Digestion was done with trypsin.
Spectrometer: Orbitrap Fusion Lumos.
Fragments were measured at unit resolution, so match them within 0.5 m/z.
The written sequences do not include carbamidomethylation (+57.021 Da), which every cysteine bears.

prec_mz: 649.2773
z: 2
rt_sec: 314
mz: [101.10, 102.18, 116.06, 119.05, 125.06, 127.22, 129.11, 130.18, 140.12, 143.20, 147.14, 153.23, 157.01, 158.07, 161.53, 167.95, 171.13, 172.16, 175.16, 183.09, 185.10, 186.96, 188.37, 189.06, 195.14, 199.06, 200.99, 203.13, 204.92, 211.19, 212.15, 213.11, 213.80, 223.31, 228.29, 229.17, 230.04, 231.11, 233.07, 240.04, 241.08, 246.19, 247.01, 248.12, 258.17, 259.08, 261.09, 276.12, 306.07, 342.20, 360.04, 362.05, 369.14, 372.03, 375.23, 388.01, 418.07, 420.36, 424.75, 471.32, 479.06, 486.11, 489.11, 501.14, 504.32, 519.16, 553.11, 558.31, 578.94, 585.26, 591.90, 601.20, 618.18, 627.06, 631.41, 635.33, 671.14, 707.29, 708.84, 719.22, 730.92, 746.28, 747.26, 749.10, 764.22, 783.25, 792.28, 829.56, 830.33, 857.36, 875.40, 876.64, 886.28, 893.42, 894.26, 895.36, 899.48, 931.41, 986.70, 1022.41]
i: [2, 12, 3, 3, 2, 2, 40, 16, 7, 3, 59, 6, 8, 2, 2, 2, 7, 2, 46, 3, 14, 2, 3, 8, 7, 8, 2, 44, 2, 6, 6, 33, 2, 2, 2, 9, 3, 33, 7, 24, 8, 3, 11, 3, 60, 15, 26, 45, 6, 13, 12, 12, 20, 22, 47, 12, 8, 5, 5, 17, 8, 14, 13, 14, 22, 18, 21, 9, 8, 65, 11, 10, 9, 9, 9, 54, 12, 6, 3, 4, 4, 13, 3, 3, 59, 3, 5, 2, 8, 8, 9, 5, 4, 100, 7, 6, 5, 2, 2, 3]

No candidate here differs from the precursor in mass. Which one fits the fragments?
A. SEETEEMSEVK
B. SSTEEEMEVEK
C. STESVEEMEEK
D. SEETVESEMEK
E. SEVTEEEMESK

B = SSTEEEMEVEK. Totals of matched b and y ions: 4 for A, 9 for B, 6 for C, 3 for D and 1 for E.

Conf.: 0.95
Ion assignments: 129.11 -> y1-H2O; 147.14 -> y1 or a2; 157.01 -> b2-H2O; 175.16 -> b2; 258.17 -> b3-H2O; 276.12 -> b3 or y2; 375.23 -> y3; 504.32 -> y4; 635.33 -> y5; 764.22 -> y6; 875.40 -> y7-H2O; 893.42 -> y7; 894.26 -> y7 isotope